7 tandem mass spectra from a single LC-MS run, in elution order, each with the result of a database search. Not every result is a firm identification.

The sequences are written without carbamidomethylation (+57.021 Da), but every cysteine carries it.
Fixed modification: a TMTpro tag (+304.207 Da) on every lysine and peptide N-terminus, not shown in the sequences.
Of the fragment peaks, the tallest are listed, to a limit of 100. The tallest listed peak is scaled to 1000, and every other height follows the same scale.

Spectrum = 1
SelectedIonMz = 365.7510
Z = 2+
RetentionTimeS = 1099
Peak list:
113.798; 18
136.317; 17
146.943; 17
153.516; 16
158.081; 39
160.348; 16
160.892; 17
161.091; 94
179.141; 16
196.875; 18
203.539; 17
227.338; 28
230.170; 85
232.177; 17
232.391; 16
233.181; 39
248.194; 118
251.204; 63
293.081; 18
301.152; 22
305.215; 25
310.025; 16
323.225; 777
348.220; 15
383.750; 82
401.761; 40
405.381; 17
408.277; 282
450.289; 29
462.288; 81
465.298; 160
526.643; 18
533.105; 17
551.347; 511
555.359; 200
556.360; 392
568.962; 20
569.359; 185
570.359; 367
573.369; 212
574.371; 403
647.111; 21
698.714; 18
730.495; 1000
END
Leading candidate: unassigned

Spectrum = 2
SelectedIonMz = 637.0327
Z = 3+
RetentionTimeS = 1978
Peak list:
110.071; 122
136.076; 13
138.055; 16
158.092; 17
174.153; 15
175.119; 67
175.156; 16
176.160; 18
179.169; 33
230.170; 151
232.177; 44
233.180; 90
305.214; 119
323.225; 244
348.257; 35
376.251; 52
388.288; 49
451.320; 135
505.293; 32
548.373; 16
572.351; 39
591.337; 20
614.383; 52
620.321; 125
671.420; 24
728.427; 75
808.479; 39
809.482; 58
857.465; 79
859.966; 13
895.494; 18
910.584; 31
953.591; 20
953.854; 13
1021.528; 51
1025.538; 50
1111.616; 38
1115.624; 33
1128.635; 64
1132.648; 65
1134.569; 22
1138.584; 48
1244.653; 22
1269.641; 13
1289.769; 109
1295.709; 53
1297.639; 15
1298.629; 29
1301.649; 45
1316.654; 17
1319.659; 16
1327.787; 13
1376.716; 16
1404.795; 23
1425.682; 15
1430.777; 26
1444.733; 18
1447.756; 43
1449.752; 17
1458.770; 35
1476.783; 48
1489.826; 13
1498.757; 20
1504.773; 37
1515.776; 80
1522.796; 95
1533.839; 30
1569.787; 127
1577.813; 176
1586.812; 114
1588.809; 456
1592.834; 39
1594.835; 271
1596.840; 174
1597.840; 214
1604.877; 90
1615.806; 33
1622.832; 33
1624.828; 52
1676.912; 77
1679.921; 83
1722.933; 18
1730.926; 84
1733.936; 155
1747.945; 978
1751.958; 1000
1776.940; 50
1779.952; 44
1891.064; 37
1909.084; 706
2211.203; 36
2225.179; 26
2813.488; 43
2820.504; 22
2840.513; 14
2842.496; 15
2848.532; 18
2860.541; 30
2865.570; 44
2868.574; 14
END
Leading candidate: EAIPNRFYYK (long shot, 30%); alternatively none of these (likely, 70%)
Annotated peaks:
* 451.32 = y1
* 614.38 = y2
* 1404.80 = y8
* 505.29 = b2
* 1132.65 = b7
* 1295.71 = b8
* 1458.77 = b9
* 1115.62 = b7-NH3
* 1430.78 = a9
* 1909.08 = precursor
* 136.08 = imm Y
* 305.21 = intact tag

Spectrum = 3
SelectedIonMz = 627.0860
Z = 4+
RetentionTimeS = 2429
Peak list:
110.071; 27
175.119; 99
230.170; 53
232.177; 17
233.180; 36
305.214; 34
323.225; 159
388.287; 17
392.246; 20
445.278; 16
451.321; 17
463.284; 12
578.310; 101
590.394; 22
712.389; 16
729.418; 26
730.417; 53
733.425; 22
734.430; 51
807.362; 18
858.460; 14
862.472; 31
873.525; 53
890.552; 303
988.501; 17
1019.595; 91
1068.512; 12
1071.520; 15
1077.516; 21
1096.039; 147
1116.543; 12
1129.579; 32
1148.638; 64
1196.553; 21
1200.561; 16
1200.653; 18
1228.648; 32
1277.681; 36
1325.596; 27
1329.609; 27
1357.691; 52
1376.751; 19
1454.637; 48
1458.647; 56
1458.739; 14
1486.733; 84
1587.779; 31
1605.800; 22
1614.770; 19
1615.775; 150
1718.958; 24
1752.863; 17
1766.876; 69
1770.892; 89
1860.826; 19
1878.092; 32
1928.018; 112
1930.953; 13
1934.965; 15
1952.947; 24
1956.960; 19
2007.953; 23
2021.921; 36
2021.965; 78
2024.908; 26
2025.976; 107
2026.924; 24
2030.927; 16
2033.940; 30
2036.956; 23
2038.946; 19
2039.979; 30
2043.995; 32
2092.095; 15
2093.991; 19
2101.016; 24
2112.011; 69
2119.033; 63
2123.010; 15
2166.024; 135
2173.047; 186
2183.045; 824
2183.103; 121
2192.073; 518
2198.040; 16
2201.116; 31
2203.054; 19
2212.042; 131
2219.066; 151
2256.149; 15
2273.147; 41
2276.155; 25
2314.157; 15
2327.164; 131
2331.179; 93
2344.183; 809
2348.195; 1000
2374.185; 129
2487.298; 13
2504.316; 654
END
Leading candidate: none found

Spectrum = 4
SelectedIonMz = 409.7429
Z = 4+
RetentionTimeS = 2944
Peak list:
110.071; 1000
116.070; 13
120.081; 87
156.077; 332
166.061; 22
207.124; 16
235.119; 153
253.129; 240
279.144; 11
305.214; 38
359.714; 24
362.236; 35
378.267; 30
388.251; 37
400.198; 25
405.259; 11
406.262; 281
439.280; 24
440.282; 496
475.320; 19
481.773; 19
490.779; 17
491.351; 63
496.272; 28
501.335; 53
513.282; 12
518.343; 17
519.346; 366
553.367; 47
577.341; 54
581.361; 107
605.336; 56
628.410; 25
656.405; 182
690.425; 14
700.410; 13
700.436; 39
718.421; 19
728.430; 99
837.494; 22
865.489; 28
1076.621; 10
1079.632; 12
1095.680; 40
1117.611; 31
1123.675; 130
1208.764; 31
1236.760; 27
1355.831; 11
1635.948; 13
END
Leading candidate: none found

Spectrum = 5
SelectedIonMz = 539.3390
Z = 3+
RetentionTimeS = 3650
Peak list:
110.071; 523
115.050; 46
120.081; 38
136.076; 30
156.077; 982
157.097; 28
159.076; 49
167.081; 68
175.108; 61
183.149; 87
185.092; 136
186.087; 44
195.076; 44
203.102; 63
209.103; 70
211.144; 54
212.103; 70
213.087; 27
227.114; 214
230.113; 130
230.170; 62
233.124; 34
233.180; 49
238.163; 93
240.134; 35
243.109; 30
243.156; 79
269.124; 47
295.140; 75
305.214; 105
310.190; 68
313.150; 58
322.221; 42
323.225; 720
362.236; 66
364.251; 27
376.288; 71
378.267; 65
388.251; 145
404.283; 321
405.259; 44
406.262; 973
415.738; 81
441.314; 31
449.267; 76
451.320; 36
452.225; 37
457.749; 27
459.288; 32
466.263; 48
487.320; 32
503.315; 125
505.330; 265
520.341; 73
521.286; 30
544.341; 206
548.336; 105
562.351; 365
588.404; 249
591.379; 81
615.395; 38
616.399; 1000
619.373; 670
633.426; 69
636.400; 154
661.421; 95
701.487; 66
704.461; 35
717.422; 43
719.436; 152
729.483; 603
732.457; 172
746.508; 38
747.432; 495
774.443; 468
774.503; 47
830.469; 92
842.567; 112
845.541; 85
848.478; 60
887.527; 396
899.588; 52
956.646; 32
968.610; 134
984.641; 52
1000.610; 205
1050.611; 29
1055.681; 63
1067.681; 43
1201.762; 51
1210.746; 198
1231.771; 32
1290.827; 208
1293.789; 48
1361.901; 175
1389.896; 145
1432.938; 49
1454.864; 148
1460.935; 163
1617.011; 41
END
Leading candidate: unassigned

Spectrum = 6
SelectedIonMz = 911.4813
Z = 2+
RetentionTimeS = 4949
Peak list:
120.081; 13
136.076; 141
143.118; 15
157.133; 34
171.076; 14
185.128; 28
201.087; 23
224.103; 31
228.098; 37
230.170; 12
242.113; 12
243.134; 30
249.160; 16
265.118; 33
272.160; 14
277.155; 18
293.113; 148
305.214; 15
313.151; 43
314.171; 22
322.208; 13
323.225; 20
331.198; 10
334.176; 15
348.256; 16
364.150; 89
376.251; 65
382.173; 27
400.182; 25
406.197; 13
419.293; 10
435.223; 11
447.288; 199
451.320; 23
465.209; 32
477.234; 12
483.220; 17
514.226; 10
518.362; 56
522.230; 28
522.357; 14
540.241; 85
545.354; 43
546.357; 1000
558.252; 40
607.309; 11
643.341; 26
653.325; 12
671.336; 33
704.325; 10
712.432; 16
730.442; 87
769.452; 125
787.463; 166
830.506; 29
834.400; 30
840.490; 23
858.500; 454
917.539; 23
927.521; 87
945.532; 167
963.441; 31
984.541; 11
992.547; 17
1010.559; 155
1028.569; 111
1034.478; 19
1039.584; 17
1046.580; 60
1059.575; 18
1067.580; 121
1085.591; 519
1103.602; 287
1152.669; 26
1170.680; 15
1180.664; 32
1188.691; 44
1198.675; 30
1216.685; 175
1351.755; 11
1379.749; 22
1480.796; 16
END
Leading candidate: unidentified

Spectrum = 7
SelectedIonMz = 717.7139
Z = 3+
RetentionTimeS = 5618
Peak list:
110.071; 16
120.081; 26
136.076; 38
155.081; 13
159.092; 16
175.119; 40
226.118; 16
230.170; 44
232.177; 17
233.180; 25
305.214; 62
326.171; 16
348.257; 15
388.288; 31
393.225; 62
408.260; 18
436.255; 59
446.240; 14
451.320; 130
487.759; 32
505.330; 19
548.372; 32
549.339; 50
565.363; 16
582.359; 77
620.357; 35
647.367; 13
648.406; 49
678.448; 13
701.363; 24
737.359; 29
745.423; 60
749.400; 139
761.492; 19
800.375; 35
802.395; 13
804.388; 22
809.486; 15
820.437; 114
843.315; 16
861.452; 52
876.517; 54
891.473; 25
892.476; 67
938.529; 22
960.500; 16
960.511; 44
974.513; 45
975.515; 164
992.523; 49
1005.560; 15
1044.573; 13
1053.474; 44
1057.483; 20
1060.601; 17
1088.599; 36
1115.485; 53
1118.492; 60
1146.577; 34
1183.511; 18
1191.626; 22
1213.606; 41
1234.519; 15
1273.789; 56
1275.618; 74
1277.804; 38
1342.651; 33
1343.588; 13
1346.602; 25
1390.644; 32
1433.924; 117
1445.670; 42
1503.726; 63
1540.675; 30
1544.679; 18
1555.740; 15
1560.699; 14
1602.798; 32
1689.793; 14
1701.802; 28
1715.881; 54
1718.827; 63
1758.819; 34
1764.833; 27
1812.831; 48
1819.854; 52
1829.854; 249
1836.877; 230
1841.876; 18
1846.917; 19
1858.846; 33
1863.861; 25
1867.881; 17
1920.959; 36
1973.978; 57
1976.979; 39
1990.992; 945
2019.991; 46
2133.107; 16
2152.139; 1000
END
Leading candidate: no reliable match
Some peaks fit a peptide that may have been co-isolated: TVDEAATLALDYMK, 3+, precursor 717.06. Ions: y1 451.32, b2 505.33, y2 582.36, b3 620.36, y3 745.42, b4 749.40, b5 820.44, b6 891.47, b7 992.52, y6 1044.57

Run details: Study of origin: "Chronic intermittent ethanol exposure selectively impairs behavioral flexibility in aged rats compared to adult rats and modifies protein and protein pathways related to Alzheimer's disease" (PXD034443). The material is from Rattus norvegicus. The sample: material: hippocampus; time: aged (70 weeks old at start); tmt mix: ethanol gavage and water gavage rats; fraction: 24. Proteolysis was carried out with trypsin. MS instrument: Q Exactive HF.